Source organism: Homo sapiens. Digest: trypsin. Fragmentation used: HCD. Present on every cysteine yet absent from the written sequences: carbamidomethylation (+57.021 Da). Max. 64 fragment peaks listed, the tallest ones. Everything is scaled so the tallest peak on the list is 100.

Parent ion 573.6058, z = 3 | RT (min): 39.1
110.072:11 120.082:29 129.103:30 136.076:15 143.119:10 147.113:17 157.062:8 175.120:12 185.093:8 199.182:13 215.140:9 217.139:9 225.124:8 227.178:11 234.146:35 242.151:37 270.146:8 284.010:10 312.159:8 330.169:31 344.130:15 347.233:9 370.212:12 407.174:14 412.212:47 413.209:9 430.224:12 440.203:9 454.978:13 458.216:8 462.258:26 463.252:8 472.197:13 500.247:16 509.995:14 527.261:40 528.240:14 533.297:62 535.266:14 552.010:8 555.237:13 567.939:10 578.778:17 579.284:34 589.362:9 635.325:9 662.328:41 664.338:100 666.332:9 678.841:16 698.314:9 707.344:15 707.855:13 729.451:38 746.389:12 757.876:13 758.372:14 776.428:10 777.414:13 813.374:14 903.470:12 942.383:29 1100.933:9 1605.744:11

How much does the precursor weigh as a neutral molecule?
First m/z − 1.00728, then × 3: 1717.796 Da.

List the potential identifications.
SKHSEQ[Deamidated]DELMADISK, 0.99

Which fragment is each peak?
664.34 is y6 | 533.30 is y5 | 234.15 is y2 | 129.10 is y1-18 | 942.38 is b8 | 462.26 is y4 | 147.11 is y1 | 528.24 is b9^2 | 407.17 is b7^2 | 777.41 is y7 | 110.07 is H immonium | 698.31 is b6 | 347.23 is y3